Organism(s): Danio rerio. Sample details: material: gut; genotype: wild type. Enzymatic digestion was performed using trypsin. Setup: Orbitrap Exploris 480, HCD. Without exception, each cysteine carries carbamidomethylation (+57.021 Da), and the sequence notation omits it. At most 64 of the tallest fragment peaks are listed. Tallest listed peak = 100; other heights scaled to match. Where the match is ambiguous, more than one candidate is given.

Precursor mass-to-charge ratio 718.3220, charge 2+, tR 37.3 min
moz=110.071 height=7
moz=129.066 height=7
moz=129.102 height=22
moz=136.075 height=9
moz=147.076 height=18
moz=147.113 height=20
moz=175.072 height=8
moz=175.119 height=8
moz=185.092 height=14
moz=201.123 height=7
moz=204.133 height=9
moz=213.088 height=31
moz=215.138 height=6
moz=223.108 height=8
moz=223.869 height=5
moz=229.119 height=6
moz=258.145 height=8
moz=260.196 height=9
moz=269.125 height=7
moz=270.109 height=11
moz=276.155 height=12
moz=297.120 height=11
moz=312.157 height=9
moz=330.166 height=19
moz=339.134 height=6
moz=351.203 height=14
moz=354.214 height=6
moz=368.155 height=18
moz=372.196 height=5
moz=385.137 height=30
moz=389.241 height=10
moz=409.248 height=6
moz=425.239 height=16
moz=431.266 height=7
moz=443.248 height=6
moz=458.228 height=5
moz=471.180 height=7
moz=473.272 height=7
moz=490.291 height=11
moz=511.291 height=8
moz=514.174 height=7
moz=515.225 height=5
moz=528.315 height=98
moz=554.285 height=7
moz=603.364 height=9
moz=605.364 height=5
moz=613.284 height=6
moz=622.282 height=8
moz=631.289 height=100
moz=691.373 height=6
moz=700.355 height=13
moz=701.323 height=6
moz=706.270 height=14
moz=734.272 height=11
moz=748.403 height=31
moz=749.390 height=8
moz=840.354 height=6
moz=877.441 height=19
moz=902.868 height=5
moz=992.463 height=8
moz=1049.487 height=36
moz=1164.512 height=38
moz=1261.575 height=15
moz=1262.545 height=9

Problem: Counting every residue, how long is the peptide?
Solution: Residues: 14.

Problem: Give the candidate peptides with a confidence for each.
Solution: SSPDGDEGYPGNLK
Reliability: 99%

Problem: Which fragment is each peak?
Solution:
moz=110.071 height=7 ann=?
moz=129.066 height=7 ann=?
moz=129.102 height=22 ann=y1-H2O
moz=136.075 height=9 ann=immonium Y
moz=147.076 height=18 ann=a2
moz=147.113 height=20 ann=y1
moz=175.072 height=8 ann=b2
moz=175.119 height=8 ann=?
moz=185.092 height=14 ann=internal SP
moz=201.123 height=7 ann=?
moz=204.133 height=9 ann=?
moz=213.088 height=31 ann=internal PD
moz=215.138 height=6 ann=?
moz=223.108 height=8 ann=?
moz=223.869 height=5 ann=?
moz=229.119 height=6 ann=?
moz=258.145 height=8 ann=?
moz=260.196 height=9 ann=y2
moz=269.125 height=7 ann=internal PGN
moz=270.109 height=11 ann=internal PDG
moz=276.155 height=12 ann=?
moz=297.120 height=11 ann=?
moz=312.157 height=9 ann=?
moz=330.166 height=19 ann=?
moz=339.134 height=6 ann=?
moz=351.203 height=14 ann=?
moz=354.214 height=6 ann=?
moz=368.155 height=18 ann=?
moz=372.196 height=5 ann=?
moz=385.137 height=30 ann=internal PDGD
moz=389.241 height=10 ann=?
moz=409.248 height=6 ann=?
moz=425.239 height=16 ann=?
moz=431.266 height=7 ann=y4
moz=443.248 height=6 ann=?
moz=458.228 height=5 ann=?
moz=471.180 height=7 ann=?
moz=473.272 height=7 ann=?
moz=490.291 height=11 ann=?
moz=511.291 height=8 ann=y5-NH3
moz=514.174 height=7 ann=?
moz=515.225 height=5 ann=?
moz=528.315 height=98 ann=y5
moz=554.285 height=7 ann=?
moz=603.364 height=9 ann=?
moz=605.364 height=5 ann=?
moz=613.284 height=6 ann=?
moz=622.282 height=8 ann=y12-H2O++
moz=631.289 height=100 ann=y12++
moz=691.373 height=6 ann=y6
moz=700.355 height=13 ann=?
moz=701.323 height=6 ann=?
moz=706.270 height=14 ann=?
moz=734.272 height=11 ann=?
moz=748.403 height=31 ann=y7
moz=749.390 height=8 ann=?
moz=840.354 height=6 ann=?
moz=877.441 height=19 ann=y8
moz=902.868 height=5 ann=?
moz=992.463 height=8 ann=y9
moz=1049.487 height=36 ann=y10
moz=1164.512 height=38 ann=y11
moz=1261.575 height=15 ann=y12
moz=1262.545 height=9 ann=?

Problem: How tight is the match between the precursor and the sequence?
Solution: Error +2.2 ppm vs. calculated m/z 718.3204.

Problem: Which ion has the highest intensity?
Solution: The ion y12++ gives the peak at m/z 631.289; it corresponds to the last 12 residues (PDGDEGYPGNLK), charge 2+.